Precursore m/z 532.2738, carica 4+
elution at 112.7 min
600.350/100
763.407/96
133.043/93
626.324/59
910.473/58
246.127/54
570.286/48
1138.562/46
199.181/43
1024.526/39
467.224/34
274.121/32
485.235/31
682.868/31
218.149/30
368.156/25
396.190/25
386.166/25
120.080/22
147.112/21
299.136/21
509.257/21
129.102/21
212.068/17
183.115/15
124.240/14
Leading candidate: SGTASVVC[+57.0215]LLNNFYPREAK (high)
PTMs: carbamidomethylation on C8
Elemental formula: C93H148N26O29S
Theoretical neutral mass: 2125.0626 Da
Precursor error: +1.6 ppm
Matched intensity: 76%
Bonds covered: 9 of 18
Observed mass: 2125.066 Da
Fragment matches: 147.112 is y1 +K | 218.149 is y2 +A | 600.350 is y5 +PRE | 763.407 is y6 +Y | 910.473 is y7 +F | 1024.526 is y8 +N | 1138.562 is y9 +N | 626.324 is y10²⁺ +L | 682.868 is y11²⁺ +L | 129.102 is y1-H2O | 299.136 is b4-H2O | 386.166 is b5-H2O | 485.235 is b6-H2O | 246.127 is int. C[+57.0215]L-CO | 274.121 is int. C[+57.0215]L | 120.080 is immonium F | 133.043 is immonium C(cam)

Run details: Derived from Homo sapiens. Proteolysis: trypsin. Fragmentation by HCD; spectra measured on LTQ Orbitrap Elite.